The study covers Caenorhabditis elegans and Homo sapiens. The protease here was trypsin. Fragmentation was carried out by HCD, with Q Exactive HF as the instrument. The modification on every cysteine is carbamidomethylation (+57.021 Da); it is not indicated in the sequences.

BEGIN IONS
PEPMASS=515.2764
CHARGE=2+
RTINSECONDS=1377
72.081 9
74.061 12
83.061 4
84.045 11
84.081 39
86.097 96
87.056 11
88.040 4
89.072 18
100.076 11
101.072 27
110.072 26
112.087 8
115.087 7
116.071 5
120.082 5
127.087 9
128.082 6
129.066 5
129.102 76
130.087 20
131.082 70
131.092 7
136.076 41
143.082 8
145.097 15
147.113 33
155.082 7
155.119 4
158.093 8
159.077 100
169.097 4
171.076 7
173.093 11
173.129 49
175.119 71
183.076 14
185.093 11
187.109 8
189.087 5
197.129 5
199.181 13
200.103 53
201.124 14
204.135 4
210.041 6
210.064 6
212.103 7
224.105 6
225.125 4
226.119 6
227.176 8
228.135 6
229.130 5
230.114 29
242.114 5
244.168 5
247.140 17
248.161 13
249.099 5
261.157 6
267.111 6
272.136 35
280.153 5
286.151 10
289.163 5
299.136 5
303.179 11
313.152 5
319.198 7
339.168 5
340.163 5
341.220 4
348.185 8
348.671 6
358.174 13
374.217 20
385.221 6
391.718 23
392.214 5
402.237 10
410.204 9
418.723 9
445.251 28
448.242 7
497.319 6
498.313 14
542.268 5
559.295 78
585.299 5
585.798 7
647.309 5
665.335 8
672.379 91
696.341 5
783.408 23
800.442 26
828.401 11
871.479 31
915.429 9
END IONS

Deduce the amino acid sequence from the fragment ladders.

The precursor m/z of 515.2764 at charge 2+ translates to a neutral mass of 1028.538 Da.

The y ions, taken from the C-terminus, build up from water plus a proton (19.018):
y1 175.119: +156.101 = R
y2 303.179: +128.060 = Q
y3 374.217: +71.038 = A
y4 445.251: +71.034 = A
y5 559.295: +114.044 = N
y6 672.379: +113.084 = L/I
y7 800.442: +128.063 = Q
y8 871.479: +71.037 = A
What is left from the last y ion to MH+: 158.07 = a gap, perhaps A + S, or G + T

b ions, from the N-terminus, starting at a proton (1.007):
b2 159.077: +158.070 = a gap, perhaps A + S, or G + T
b3 230.114: +71.037 = A
b4 358.174: +128.060 = Q
b6 585.299: +227.125 = a gap, perhaps A + R, or L/I + N, or Q + V

Partial sequence: <gap 158.070>AQLNAAQR. Any L could be I.

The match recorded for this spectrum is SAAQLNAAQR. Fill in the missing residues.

- SA: calculated 158.069, observed 158.070
Peptide mass: 1028.536 Da (calculated).

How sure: confident, 99%
Peak identities: 84.05 -> immonium Q-NH3, 86.10 -> immonium L/I, 87.06 -> immonium N, 101.07 -> immonium Q, 112.09 -> immonium R-NH3, 115.09 -> int AA-CO, 131.08 -> a2+, 143.08 -> int AA, 158.09 -> y1-NH3+, 159.08 -> b2+, 175.12 -> y1+, 200.10 -> int AQ, 212.10 -> b3-H2O+, 228.14 -> int LN, 230.11 -> b3+, 280.15 -> y5++, 286.15 -> y2-NH3+, 303.18 -> y2+, 340.16 -> b4-H2O+, 358.17 -> b4+, 374.22 -> y3+, 392.21 -> y7-NH3++, 445.25 -> y4+, 542.27 -> y5-NH3+, 559.30 -> y5+, 585.30 -> b6+, 672.38 -> y6+, 783.41 -> y7-NH3+, 800.44 -> y7+, 871.48 -> y8+